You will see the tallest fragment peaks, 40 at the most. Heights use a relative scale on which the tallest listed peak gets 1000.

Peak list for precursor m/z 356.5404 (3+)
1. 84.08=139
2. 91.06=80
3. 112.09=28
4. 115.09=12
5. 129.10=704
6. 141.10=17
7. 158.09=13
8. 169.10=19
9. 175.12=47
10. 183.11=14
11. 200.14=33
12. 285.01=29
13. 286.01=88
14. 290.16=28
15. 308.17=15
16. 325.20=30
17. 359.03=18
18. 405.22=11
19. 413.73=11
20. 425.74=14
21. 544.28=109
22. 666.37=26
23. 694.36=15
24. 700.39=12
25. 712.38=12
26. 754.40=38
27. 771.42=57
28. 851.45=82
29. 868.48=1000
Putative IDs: {"AKPARPSGGAR": "very high"}
PTMs: none | Mass error: -0.2 ppm | Protein: Integral membrane protein (SRIMR7_15435, A0ABY3YZU1) | Protein positions: 243-253 | Organism: Streptomyces rimosus | Stretches of unproven order: A1-K2, P6-A10
Fragment ions: 175.12 (y1) | 544.28 (y6) | 700.39 (y7) | 771.42 (y8) | 868.48 (y9) | 290.16 (y9+++) | 200.14 (b2) | 158.09 (y1-NH3) | 754.40 (y8-NH3) | 851.45 (y9-NH3) | 425.74 (y9-H2O++) | 183.11 (b2-NH3) | 141.10 (int(PA-CO)) | 169.10 (int(PA)) | 325.20 (int(PAR)) | 84.08 (imm K-NH3) | 112.09 (imm R-NH3)

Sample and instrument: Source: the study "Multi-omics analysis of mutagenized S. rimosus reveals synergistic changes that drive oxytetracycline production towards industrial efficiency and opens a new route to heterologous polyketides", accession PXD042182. Organism of origin: Streptomyces rimosus subsp. rimosus. The sample: material: cells. Enzyme: trypsin. Mass spectrometer used: Q Exactive HF. Processing: isotope clusters collapsed and converted to charge 1; other peaks left as measured.